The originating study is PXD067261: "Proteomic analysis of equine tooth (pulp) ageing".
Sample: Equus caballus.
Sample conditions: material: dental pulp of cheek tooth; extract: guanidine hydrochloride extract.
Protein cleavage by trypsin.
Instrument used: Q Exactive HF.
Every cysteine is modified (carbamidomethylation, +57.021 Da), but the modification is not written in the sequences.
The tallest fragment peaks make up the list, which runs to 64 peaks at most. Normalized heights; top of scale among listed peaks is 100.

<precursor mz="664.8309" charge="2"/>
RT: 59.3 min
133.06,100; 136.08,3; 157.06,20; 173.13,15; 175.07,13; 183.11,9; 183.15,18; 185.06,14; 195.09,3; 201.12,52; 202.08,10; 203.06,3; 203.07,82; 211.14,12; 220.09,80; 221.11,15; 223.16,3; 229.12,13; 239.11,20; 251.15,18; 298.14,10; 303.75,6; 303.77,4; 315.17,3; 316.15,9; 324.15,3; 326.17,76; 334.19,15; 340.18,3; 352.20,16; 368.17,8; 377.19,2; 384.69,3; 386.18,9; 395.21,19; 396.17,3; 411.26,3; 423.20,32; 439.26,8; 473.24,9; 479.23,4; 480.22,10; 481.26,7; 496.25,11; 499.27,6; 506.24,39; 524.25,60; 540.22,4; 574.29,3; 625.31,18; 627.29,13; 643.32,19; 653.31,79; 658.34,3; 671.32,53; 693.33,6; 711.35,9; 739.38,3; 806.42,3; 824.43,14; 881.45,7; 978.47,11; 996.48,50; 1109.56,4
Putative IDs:
1) GDIHTFPLDLSN (firm)
Elemental formula: C59H89N15O20; Mass error: +4.8 ppm; Bond coverage: 7 of 11; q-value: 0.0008; Protein: Immunoglobulin heavy constant mu (IGHM, H9GZQ9); Peptide ends: one end was not made by the enzyme; Residues whose order the peaks leave open: G1-H4, L8-D9
Explained peaks: y1 (133.06); y2 (220.09); y6 (658.34); b4 (423.20); b5 (524.25); b6 (671.32); b7++ (384.69); b9 (996.48); b10 (1109.56); y2-H2O (202.08); y2-NH3 (203.07); y3-H2O (315.17); y3-NH3 (316.15); b5-H2O (506.24); b6-H2O (653.31); b9-H2O (978.47); a4 (395.21); a5 (496.25); a6 (643.32); LS-CO internal (173.13); LS-H2O internal (183.11); PL-CO internal (183.15); LS internal (201.12); PL internal (211.14); HT-H2O internal (221.11); IH-CO internal (223.16); DI internal (229.12); HT internal (239.11); IH internal (251.15); PLD internal (326.17); IHT-H2O internal (334.19); IHT internal (352.20); HTF-H2O internal (368.17); HTF internal (386.18); PLDL internal (439.26); FPLD internal (473.24); IHTF internal (499.27)